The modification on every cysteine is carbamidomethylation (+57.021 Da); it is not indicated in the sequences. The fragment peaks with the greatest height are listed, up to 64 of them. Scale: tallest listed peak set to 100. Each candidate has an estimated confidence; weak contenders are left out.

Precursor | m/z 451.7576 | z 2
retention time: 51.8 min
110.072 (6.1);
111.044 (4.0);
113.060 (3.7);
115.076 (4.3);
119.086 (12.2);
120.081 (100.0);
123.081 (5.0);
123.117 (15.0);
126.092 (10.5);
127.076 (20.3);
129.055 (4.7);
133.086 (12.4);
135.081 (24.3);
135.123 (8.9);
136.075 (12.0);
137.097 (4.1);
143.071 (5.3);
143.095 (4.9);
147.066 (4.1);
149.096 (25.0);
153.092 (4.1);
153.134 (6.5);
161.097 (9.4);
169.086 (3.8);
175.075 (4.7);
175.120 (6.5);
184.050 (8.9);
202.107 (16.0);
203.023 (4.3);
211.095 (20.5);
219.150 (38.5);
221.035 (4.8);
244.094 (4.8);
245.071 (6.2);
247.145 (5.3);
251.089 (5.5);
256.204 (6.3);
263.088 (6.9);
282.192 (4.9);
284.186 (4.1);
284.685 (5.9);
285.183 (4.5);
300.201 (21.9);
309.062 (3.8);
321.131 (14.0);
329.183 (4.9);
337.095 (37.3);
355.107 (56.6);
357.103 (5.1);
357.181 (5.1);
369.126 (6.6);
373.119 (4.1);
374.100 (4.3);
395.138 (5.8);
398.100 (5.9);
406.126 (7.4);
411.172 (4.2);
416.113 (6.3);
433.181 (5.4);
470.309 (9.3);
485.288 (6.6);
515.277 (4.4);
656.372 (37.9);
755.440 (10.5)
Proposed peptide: FVADGIFK(+6.02) - 99%
PTMs: a heavy SILAC label on K8; Elemental formula: C38[13C]6H65N9O11; Theoretical neutral mass: 901.5005 Da; Share of listed intensity explained: 34%; Backbone bonds with an ion: 5 of 7; Taxon: Mus musculus; Precursor neutral mass: 901.501 Da; Order not fixed by the main ion series: A3-D4, G5-I6
Fragment assignments:
F immonium	120.08
a2	219.15
y6	656.37
y2	300.20
y7	755.44
y4	470.31
y1-H2O	135.12
y1	153.13
b2	247.15
int. ADGI	357.18
y2-H2O	282.19
int. ADG	244.09

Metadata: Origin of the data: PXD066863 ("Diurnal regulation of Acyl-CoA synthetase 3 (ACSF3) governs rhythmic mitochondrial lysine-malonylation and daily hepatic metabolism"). This one is from Mus musculus. Conditions of this sample: material: liver; genotype: Acsf3 knockdown (sh-Acsf3); time: 21 hour; extract: anti-malonyl-lysine antibody enrichment; spike-in: heavy SILAC liver reference mix. Proteolysis: trypsin. Instrument: Orbitrap Exploris 480, HCD.